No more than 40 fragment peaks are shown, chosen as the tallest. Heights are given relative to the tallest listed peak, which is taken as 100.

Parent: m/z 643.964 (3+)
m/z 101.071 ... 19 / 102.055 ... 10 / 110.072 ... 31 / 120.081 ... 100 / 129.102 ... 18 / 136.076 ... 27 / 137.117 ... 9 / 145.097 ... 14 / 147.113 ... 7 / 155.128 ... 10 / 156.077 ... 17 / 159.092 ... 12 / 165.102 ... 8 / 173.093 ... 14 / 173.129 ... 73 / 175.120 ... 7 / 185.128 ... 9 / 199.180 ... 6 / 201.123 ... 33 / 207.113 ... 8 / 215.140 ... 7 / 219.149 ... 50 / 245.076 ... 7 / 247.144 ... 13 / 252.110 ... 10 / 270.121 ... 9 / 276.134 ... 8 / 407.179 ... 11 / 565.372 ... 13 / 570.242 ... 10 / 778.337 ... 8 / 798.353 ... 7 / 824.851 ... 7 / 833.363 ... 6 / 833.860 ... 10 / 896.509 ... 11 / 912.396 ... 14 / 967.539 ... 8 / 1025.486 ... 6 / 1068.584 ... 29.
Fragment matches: y1+ (156.077), y2+ (270.121), y3+ (407.179), y4+ (570.242), y6+ (798.353), y7+ (912.396), y8+ (1025.486), y13++ (778.337), b2+ (247.144), y2-H2O+ (252.110), y14-H2O++ (833.363), y14-NH3++ (833.860), a2+ (219.149), DE internal (245.076), FQ internal (276.134), Imm-Q (101.071), Imm-E (102.055), Imm-H (110.072), Imm-F (120.081), Imm-Y (136.076)
Hits:
1. VFQGTDEQLNDLYHNH 99%
Mods: none
Intensity explained: 55%
Cleavages seen: 9 of 15
Protein: DNA repair protein RAD50 (RAD50, Q92878)
Location: 296-311
Taxon: Homo sapiens
Precursor neutral mass: 1928.870 Da
Stretches of unproven order: V1-F2, G4-Q8, D11-L12

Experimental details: Taxon: Homo sapiens. The sample: material: formalin-fixed paraffin-embedded tumor tissue; clinical group: diffuse large B-cell lymphoma; mixed: patient tumor and super-SILAC cell line standard; extract: tryptic peptides, strong anion exchange fractionation. These are HCD spectra.